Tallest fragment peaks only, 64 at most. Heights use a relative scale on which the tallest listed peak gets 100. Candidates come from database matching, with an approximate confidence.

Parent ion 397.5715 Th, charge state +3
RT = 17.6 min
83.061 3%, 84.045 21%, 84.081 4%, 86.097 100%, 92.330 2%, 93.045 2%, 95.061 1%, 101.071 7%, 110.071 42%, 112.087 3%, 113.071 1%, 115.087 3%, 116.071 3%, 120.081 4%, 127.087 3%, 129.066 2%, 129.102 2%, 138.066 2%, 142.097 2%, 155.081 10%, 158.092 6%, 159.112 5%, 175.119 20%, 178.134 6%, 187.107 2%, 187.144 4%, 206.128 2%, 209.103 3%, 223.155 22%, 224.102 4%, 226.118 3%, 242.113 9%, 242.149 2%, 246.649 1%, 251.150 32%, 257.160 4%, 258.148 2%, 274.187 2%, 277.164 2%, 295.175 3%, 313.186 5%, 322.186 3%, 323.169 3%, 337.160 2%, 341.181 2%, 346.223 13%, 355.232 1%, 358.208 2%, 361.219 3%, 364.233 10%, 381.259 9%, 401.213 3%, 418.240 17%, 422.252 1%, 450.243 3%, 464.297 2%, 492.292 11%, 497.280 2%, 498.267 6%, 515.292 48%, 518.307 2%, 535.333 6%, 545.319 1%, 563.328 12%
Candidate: HLLQALPGSVR
Confidence: 99%
Modified residues: none
Precursor mass error: -0.4 ppm
Matched intensity: 85%
Annotated peaks:
84.045  immonium Q-NH3
86.097  immonium L/I
101.071  immonium Q
110.071  immonium H
112.087  immonium R-NH3
127.087  int(PG-CO)
155.081  int(PG)
158.092  y1-NH3
159.112  int(SV-CO)
175.119  y1
187.107  int(SV)
223.155  a2
224.102  int(PGS-H2O)
242.113  int(PGS)
242.149  int(LQ)
246.649  b4++
251.150  b2
257.160  y2-NH3
258.148  y5++
274.187  y2
313.186  int(LQA)
341.181  int(PGSV)
346.223  b3-H2O
355.232  int(LLQ)
361.219  y3
364.233  b3
401.213  y4-NH3
418.240  y4
464.297  a4
492.292  b4
497.280  y5-H2O
498.267  y5-NH3
515.292  y5
535.333  a5
545.319  b5-H2O
563.328  b5

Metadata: The enzyme used for digestion was trypsin. Peptide fragmentation: HCD.